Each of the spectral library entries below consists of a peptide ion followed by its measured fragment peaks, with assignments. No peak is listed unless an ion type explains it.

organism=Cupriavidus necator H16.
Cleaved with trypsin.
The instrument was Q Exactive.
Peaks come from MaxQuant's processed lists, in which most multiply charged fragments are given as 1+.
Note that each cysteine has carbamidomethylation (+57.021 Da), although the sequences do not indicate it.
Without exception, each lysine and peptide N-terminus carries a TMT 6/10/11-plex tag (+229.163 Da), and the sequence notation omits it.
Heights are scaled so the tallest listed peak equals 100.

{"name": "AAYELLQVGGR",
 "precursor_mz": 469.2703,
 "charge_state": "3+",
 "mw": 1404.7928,
 "ions": [[101.072, 17, "Q immonium"], [102.056, 15, "E immonium"], [112.088, 11, "R-NH3 immonium"], [136.077, 24, "Y immonium"], [158.093, 26, "y1-NH3"], [175.120, 47, "y1"], [230.172, 39, "cleaved tag"], [272.137, 12, "y3-NH3"], [289.163, 34, "y3"], [301.209, 15, "b1"], [372.246, 29, "b2"], [388.232, 37, "y4"], [499.264, 21, "y5-NH3"], [507.317, 9, "a3"], [516.291, 36, "y5"], [535.310, 39, "b3"], [629.375, 21, "y6"], [636.358, 15, "a4"], [664.353, 100, "b4"], [777.437, 37, "b5"]]}
Probability: 0.99

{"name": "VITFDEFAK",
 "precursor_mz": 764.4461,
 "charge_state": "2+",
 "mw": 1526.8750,
 "ions": [[120.082, 15, "F immonium"], [230.172, 100, "cleaved tag"], [301.246, 30, "a1"], [329.241, 51, "b1"], [376.278, 45, "y1"], [442.325, 27, "b2"], [447.315, 15, "y2"], [543.373, 16, "b3"], [594.385, 13, "y3"], [723.426, 27, "y4"], [755.448, 5, "precursor-H2O++"], [805.469, 25, "b5"], [838.453, 13, "y5"], [934.512, 14, "b6"], [985.522, 13, "y6"], [1081.580, 11, "b7"], [1086.570, 23, "y7"], [1152.616, 8, "b8"], [1199.654, 26, "y8"]]}
Probability: 0.99

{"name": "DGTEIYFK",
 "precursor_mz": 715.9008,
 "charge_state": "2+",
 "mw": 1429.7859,
 "ions": [[120.081, 7, "F immonium"], [136.076, 7, "Y immonium"], [230.171, 56, "cleaved tag"], [345.199, 13, "b1"], [376.277, 20, "y1"], [402.220, 6, "b2"], [503.268, 4, "b3"], [523.346, 9, "y2"], [632.310, 19, "b4"], [686.409, 12, "y3"], [745.395, 11, "b5"], [908.458, 10, "b6"], [1055.525, 4, "b7"], [1086.606, 6, "y7"], [1430.796, 100, "precursor"]]}
Probability: 0.99